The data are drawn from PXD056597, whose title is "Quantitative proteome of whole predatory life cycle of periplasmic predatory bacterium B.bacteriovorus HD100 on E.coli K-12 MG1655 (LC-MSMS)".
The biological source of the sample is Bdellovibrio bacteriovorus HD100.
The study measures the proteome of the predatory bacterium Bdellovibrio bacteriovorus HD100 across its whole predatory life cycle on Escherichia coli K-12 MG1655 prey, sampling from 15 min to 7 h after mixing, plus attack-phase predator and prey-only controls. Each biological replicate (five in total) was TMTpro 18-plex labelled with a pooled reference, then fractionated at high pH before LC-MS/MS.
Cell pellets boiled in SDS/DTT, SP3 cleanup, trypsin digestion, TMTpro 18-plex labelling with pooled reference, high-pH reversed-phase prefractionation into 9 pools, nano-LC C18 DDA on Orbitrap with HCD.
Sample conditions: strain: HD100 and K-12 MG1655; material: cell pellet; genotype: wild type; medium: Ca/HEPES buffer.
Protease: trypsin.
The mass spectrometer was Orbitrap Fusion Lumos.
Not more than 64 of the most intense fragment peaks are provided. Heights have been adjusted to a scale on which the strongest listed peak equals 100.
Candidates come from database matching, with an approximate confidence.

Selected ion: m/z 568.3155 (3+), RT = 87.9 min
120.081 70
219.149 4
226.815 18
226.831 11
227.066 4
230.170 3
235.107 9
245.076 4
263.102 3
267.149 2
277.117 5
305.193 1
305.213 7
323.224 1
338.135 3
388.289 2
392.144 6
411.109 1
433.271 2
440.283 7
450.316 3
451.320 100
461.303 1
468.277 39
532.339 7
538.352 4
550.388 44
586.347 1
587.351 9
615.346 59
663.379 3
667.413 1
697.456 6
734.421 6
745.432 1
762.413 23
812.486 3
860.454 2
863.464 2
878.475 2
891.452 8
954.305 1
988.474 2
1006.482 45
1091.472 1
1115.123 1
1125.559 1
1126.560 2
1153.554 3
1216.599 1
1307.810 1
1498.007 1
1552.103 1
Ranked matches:
1. (tmtpro)-YFFEDFVK(tmtpro) - 0.99
PTMs: a TMTpro tag on the N-terminus and a TMTpro tag on K8
Chemical formula: C72[13C]14H121N11[15N]4O20
Precursor mass error: -1.0 ppm
Matched intensity: 85%
Bonds covered: 7 of 7
Order not shown by the fragments: none
Annotated peaks:
120.08,Imm-F
227.07,internal-ED-H2O
235.11,internal-DF-CO
245.08,internal-ED
263.10,internal-DF
277.12,internal-FE
305.21,tag ion
392.14,internal-FED
440.28,a1
451.32,y1
468.28,b1
550.39,y2
587.35,a2
615.35,b2
697.46,y3
734.42,a3
762.41,b3
812.49,y4
863.46,a4
891.45,b4
988.47,b5-H2O
1006.48,b5
1125.56,a6
1153.55,b6